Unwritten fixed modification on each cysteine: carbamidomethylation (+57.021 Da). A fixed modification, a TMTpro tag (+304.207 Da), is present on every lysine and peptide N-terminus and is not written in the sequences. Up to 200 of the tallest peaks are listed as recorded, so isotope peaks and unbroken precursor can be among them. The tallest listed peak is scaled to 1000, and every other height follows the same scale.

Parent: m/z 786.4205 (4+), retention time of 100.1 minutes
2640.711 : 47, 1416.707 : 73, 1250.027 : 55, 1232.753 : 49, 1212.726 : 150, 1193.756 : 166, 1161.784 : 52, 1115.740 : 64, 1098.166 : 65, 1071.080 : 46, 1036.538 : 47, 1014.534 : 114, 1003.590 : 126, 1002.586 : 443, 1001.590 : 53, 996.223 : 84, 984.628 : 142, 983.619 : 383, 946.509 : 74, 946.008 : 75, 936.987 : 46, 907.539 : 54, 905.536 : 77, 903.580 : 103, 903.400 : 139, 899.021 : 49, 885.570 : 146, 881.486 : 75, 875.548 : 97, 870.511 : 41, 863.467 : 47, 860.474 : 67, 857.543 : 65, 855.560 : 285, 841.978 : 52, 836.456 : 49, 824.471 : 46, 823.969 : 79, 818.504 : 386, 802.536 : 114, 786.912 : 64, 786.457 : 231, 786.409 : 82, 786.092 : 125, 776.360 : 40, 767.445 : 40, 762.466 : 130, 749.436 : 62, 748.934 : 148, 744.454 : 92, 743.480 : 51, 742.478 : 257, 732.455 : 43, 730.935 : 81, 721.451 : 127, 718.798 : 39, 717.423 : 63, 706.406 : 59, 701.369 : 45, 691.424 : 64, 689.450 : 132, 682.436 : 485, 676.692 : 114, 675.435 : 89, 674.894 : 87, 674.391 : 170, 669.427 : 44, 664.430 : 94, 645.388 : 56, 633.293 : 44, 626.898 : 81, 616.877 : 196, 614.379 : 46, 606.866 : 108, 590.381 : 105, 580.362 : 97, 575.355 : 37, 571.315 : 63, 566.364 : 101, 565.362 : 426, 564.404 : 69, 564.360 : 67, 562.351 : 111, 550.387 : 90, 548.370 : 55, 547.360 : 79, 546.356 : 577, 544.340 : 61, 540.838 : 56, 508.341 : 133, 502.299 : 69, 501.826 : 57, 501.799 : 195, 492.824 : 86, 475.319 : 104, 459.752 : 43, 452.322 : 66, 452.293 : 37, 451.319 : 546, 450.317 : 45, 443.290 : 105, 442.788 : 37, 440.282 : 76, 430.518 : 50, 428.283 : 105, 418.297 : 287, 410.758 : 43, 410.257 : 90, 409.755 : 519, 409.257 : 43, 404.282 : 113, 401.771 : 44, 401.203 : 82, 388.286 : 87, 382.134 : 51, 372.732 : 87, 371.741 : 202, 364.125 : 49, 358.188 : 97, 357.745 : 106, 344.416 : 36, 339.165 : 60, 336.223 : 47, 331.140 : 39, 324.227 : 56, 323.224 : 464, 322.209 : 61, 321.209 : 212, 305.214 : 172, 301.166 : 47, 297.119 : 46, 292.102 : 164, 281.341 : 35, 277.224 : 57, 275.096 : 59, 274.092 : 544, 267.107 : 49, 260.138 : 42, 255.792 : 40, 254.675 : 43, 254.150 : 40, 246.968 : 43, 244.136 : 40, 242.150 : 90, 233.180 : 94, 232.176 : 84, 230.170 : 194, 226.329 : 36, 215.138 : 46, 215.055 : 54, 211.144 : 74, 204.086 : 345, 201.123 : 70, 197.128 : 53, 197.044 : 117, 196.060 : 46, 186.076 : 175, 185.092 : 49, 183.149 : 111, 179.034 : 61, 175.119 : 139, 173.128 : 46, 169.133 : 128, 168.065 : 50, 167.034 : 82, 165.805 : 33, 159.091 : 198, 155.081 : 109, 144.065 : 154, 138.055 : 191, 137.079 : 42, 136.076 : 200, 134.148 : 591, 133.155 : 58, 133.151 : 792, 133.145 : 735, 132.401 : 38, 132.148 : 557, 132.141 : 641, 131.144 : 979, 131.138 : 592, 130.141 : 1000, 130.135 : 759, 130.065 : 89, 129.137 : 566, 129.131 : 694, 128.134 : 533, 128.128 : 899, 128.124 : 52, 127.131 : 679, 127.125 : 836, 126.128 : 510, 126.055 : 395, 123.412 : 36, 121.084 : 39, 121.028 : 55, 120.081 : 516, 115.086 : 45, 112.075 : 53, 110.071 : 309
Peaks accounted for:
451.319 y1 +K
508.341 y2 +G
565.362 y3 +G
664.430 y4 +V
721.451 y5 +G
818.504 y6 +P
409.755 y6^2
905.536 y7 +S
1002.586 y8 +P
501.799 y8^2
1212.726 y10 +PL
606.866 y10^2
418.297 b1 +L
546.356 b2 +Q
742.478 b4 +PV
855.560 b5 +L
983.619 b6 +Q
1193.756 b8 +PL
138.055 oxonium HexNAc fragment
144.065 oxonium HexNAc fragment
186.076 oxonium HexNAc-H2O
204.086 oxonium HexNAc
274.092 oxonium NeuAc-H2O
292.102 oxonium NeuAc
1098.166 Y0^2
155.081 PG internal
169.133 PV-CO internal
183.149 PL-CO internal
185.092 PS internal
197.128 PV internal
211.144 PL internal
242.150 LQ internal
254.150 PGV internal
339.165 PSPG internal
305.214 intact tag
126.128 reporter ion
127.125 reporter ion
127.131 reporter ion
128.124 reporter ion
128.128 reporter ion
128.134 reporter ion
129.131 reporter ion
129.137 reporter ion
130.135 reporter ion
130.141 reporter ion
131.138 reporter ion
131.144 reporter ion
132.141 reporter ion
132.148 reporter ion
133.145 reporter ion
133.151 reporter ion
133.155 reporter ion
134.148 reporter ion
275.096 oxonium NeuAc-H2O+i
410.257 y6^2+i
410.758 y6^2+2i
452.322 y1+i
502.299 y8^2+i
547.360 b2+i
566.364 y3+i
743.480 b4+i
984.628 b6+i
1003.590 y8+i
Peptide matches:
* LQPVLQPLPS[Glycan:O-HexNAc1Hex1NeuAc2]PGVGGK (confidence 90%)
Chemical formula: C125[13C]14H230N24[15N]4O52
Monoisotopic mass: 3141.6565 Da
Mass error: -1.1 ppm
Share of listed intensity explained: 62%
Bond coverage: 13 of 15
Species: Homo sapiens
Residues the ladder does not order: P3-V4, P7-L8

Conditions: The sample was prepared from Homo sapiens. Digestion protease: trypsin. Acquisition: HCD on Orbitrap Exploris 480.